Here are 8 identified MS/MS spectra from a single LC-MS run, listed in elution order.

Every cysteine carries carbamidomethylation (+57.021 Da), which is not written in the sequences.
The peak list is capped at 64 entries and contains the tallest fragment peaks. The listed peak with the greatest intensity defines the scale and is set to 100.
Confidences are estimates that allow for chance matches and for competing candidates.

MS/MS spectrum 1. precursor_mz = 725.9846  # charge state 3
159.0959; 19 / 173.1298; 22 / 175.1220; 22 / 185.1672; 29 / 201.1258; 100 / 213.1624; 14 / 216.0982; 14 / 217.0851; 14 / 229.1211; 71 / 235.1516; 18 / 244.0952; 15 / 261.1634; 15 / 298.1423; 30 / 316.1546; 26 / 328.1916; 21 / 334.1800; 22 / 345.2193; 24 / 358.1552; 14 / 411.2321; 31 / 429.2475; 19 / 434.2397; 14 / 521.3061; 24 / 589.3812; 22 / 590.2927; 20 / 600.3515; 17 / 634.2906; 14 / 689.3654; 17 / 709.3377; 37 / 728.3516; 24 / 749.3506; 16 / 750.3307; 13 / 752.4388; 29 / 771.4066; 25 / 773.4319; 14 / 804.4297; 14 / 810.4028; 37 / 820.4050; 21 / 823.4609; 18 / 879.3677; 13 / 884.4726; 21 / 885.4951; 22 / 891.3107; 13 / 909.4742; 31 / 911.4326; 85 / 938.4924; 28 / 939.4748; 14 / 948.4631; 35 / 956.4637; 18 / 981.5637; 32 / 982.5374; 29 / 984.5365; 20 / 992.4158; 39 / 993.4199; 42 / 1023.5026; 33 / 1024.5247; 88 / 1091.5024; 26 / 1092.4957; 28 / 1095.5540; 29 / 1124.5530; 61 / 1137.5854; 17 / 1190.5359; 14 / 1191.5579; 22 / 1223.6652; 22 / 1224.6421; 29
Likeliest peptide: CEEEDVEMSEDAYTVLTR
Probability correct: 0.90
PTMs: only the fixed ones
Theoretical neutral mass: 2174.8984 Da
Cleavages seen: 6 of 17
Protein's organism: Homo sapiens
Peak labels: y6 at 752.4388; y8 at 938.4924; y1 at 175.1220; y5 at 589.3812; y7 at 823.4609; y11-H2O++ at 634.2906; b7 at 891.3107

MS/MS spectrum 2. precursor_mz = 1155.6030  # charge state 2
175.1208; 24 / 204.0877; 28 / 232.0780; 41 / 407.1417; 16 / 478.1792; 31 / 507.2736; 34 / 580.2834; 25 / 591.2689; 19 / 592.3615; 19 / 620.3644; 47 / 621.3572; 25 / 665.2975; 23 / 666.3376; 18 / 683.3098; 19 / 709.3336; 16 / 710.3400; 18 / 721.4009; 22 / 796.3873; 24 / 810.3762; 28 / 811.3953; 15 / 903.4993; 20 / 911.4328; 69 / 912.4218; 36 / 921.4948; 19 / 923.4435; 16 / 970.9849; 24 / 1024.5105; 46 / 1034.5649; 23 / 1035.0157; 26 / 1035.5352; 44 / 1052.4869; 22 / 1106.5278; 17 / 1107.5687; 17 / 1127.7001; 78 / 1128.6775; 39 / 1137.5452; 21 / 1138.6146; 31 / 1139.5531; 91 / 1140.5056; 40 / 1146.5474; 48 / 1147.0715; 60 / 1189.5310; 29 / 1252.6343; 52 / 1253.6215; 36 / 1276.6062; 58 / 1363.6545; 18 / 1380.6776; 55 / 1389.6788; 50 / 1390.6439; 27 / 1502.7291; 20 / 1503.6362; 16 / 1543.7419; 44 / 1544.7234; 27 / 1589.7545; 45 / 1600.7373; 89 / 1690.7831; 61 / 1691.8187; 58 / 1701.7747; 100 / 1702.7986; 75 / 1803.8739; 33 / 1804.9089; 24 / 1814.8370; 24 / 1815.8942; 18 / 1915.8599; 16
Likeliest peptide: LQGAHLTSILSHEEQMFVNR
Probability correct: 0.99
PTMs: none
Theoretical neutral mass: 2309.1586 Da
Cleavages seen: 11 of 19
Protein's organism: Homo sapiens
Peak labels: parent-NH3++ at 1147.0715; y11 at 1389.6788; y13 at 1589.7545; b5 at 507.2736; y15 at 1803.8739; y9 at 1189.5310; y18++ at 1035.0157; y1 at 175.1208; y16++ at 970.9849; b7 at 721.4009; y8 at 1052.4869; y12 at 1502.7291; b9-H2O at 903.4993; y5 at 666.3376; y7 at 923.4435

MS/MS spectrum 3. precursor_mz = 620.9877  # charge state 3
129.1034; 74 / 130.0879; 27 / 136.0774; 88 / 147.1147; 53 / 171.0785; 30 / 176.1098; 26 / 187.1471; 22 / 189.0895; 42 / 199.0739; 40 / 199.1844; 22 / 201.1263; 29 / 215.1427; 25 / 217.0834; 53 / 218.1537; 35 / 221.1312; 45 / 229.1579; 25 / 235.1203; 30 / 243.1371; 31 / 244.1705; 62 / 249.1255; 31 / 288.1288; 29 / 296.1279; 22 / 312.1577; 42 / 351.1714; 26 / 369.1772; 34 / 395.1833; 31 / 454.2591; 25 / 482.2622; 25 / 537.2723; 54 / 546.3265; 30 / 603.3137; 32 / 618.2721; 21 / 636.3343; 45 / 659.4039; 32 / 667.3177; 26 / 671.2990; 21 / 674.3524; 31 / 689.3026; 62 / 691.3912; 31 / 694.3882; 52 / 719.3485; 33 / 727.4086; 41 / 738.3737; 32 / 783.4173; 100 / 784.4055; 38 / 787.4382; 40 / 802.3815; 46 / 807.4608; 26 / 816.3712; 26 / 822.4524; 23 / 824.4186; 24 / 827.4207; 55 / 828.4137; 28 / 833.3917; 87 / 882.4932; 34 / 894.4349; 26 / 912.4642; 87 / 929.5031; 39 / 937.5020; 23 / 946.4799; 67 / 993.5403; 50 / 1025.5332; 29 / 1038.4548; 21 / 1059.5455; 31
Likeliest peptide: CAVSEAAIILNSCVEPK
Probability correct: 0.90
PTMs: only the fixed ones
Theoretical neutral mass: 1859.9121 Da
Cleavages seen: 7 of 16
Protein's organism: Homo sapiens
Peak labels: y7 at 833.3917; y1-H2O at 129.1034; y8 at 946.4799; b7 at 689.3026; y2 at 244.1705; y1 at 147.1147; b8 at 802.3815; y6 at 719.3485; y1-NH3 at 130.0879; y7-NH3 at 816.3712; y6-H2O++ at 351.1714

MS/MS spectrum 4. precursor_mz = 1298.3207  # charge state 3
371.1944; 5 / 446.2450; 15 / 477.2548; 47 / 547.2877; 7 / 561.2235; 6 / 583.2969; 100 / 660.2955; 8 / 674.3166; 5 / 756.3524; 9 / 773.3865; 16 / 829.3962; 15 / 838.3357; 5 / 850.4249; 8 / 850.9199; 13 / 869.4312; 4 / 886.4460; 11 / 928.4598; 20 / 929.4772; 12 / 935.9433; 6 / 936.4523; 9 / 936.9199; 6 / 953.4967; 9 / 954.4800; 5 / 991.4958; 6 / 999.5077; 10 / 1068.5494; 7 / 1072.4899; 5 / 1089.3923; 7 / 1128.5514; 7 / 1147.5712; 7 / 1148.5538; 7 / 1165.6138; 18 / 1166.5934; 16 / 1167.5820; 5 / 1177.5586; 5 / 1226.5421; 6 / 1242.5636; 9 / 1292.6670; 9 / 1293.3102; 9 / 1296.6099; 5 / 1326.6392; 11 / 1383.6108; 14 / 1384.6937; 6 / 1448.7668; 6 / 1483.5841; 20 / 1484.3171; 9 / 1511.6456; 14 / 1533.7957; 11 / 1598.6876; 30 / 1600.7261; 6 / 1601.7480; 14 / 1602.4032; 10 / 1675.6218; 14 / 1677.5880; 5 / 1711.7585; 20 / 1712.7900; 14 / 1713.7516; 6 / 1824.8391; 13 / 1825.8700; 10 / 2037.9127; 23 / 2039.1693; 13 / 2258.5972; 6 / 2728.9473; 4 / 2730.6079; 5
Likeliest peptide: SEGTFGIHVAENPSIQLLEGNPGPPADPDGGPRPQADR
Probability correct: 0.90
PTMs: none
Theoretical neutral mass: 3891.8776 Da
Cleavages seen: 11 of 37
Protein's organism: Homo sapiens
Peak labels: y11++ at 583.2969; y9++ at 477.2548; b9 at 928.4598; y15++ at 773.3865; b8 at 829.3962; y17++ 13C at 850.9199; b10 at 999.5077; y9 at 953.4967; b12 at 1242.5636; y9-NH3 at 936.4523; y17++ at 850.4249; y11-H2O at 1147.5712; b11 at 1128.5514; y10 at 1068.5494; y11-NH3 at 1148.5538; b6-H2O at 561.2235; y19++ at 935.9433; b7-H2O at 674.3166

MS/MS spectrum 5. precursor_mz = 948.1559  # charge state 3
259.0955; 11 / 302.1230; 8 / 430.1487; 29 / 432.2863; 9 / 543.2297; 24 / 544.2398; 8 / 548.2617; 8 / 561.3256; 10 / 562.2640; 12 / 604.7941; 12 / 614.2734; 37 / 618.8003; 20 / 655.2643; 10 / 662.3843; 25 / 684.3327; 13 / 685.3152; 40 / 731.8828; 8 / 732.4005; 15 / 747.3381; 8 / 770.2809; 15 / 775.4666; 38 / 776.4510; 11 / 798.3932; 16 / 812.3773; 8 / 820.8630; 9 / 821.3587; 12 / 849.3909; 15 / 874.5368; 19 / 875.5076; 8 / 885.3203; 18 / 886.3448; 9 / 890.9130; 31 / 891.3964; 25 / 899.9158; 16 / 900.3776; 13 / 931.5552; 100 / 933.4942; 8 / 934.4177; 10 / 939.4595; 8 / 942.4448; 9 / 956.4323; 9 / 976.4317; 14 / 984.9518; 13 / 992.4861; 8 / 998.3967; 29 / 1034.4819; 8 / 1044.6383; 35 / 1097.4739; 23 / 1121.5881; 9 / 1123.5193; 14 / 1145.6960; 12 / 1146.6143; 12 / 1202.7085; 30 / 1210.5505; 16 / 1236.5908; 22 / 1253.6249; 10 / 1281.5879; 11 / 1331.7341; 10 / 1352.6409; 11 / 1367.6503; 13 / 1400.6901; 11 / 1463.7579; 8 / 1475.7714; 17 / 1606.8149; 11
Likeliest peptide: MSTGPDIHHFIMGSEGTLGVITEATIK
Probability correct: 0.99
PTMs: none
Theoretical neutral mass: 2841.4041 Da
Cleavages seen: 14 of 26
Protein's organism: Homo sapiens
Peak labels: y9 at 931.5552; y7 at 775.4666; y10 at 1044.6383; b17-H2O++ at 890.9130; y12 at 1202.7085; y6 at 662.3843; b11 at 1236.5908; b11++ at 618.8003; y8 at 874.5368; y15 at 1475.7714; b17++ at 899.9158; b16++ at 849.3909; b9 at 976.4317; b10 at 1123.5193; b19++ at 984.9518; b12 at 1367.6503; b12++ at 684.3327; b10++ at 562.2640; b8-H2O at 821.3587; y11 at 1145.6960; y16 at 1606.8149; y24-NH3++ at 1253.6249; y13 at 1331.7341; y5 at 561.3256; y4 at 432.2863; b18++ at 956.4323; b15++ at 820.8630; b3-H2O at 302.1230; b20++ at 1034.4819; b14-H2O++ at 747.3381

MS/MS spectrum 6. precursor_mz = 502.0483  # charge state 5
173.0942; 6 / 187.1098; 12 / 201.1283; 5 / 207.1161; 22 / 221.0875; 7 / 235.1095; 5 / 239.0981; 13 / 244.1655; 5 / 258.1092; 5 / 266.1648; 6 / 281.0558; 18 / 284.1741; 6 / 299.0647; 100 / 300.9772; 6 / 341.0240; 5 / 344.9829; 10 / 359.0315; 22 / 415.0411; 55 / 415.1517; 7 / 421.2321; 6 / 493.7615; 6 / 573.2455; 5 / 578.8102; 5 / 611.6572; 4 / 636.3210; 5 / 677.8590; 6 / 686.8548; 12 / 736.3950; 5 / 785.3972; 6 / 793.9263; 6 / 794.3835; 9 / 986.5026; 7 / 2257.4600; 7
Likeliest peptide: AEGEWLSFDVTDAVHEWLHHK
Probability correct: 0.90
PTMs: none
Theoretical neutral mass: 2505.1713 Da
Cleavages seen: 9 of 20
Protein's organism: Homo sapiens
Peak labels: y11++ at 686.8548; y7 at 986.5026; a2 at 173.0942; y2 at 284.1741; y7++ at 493.7615; y3 at 421.2321; y2-H2O at 266.1648; y13-NH3++ at 785.3972; b5 at 573.2455; b3 at 258.1092; y9++ at 578.8102; y12++ at 736.3950; y10++ at 636.3210

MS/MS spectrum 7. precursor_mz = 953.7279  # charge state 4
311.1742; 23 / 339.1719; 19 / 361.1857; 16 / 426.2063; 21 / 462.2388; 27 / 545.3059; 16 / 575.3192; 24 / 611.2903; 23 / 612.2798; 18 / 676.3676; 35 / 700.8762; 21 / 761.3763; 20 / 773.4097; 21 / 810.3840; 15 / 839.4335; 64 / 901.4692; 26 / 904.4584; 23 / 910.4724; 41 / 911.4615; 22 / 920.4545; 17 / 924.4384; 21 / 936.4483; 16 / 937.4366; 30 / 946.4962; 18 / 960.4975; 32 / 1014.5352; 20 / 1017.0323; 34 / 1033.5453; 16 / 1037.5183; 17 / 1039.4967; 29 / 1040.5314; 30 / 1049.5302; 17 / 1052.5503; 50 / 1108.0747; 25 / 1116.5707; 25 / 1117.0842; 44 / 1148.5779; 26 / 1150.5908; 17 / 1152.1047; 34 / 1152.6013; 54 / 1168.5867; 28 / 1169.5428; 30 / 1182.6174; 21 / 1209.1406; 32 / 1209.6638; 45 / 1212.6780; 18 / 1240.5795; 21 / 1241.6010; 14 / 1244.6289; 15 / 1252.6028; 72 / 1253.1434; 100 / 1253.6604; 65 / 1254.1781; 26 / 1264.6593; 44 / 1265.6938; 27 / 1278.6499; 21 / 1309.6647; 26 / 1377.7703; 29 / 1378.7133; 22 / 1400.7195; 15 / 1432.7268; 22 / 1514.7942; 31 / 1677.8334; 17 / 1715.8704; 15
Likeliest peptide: AMASINERPVIFALSNPTAQAECTAEEAYTLTEGR
Probability correct: 0.90
PTMs: only the fixed ones
Theoretical neutral mass: 3810.8193 Da
Cleavages seen: 7 of 34
Protein's organism: Homo sapiens
Peak labels: y7 at 839.4335; y8 at 910.4724; y6 at 676.3676; y4 at 462.2388; y5 at 575.3192; y11-H2O++ at 611.2903; b13++ at 700.8762; y3 at 361.1857

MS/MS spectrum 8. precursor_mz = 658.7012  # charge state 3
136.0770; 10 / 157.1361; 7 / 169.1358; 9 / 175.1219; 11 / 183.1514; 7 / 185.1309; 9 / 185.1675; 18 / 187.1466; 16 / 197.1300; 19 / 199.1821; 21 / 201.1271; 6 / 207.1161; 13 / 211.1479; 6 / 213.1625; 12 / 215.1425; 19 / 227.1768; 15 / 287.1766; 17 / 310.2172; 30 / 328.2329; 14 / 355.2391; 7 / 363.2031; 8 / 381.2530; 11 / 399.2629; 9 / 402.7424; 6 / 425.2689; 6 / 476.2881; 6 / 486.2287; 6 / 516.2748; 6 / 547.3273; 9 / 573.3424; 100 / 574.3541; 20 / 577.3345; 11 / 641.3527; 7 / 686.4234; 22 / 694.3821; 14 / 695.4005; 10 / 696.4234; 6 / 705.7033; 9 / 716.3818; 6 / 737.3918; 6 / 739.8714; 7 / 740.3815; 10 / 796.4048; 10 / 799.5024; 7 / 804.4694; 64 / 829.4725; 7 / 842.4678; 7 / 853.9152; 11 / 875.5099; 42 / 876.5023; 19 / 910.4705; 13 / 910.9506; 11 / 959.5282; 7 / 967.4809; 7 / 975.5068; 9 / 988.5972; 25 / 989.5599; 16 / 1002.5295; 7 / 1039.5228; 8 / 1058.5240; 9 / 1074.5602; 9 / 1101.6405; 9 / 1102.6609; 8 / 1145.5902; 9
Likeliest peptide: VISTDLSIADCLLPITSR
Probability correct: 0.99
PTMs: only the fixed ones
Theoretical neutral mass: 1973.0503 Da
Cleavages seen: 12 of 17
Protein's organism: Homo sapiens
Peak labels: y5 at 573.3424; y6 at 686.4234; a2 at 185.1675; y5++ at 287.1766; b2 at 213.1625; y1 at 175.1219; y9 at 1074.5602; y10 at 1145.5902; y3 at 363.2031; y8 at 959.5282; y7 at 799.5024; b8 at 829.4725; y4 at 476.2881; b7 at 716.3818; b5 at 516.2748

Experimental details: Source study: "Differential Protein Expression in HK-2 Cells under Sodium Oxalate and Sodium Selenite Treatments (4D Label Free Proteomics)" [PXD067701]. The sample was taken from Homo sapiens. The sample: strain: HK-2; material: cells; treatment: sodium oxalate. Digest: trypsin. Peptides were fragmented with HCD and the spectra were recorded on Q Exactive.